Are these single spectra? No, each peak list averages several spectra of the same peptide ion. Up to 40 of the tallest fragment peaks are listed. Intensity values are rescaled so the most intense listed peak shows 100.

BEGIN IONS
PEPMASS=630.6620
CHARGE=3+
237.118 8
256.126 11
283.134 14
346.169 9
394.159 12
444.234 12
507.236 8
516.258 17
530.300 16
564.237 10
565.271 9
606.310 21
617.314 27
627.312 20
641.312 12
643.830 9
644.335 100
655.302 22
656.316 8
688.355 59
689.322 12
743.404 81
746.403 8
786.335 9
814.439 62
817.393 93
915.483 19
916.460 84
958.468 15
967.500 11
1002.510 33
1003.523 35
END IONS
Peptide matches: {"VTYIEPGQSTAVNQQVR": "90%"}
Modified residues: none
Elemental formula: C81H132N24O28
Matched intensity: 48%
Cleavages seen: 7 of 16
Order not fixed by the main ion series: V1-E5, P6-Q8, Q14-R17
What each peak is: 283.134 int(PGQ), 346.169 b3-H2O, 507.236 int(TYIE), 530.300 y4, 606.310 b5, 627.312 y5-NH3, 644.335 y5, 743.404 y6, 814.439 y7, 915.483 y8, 1002.510 y9, 1003.523 y9 13C

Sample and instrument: The sample was taken from Zea mays. Ion dissociation was performed by CID.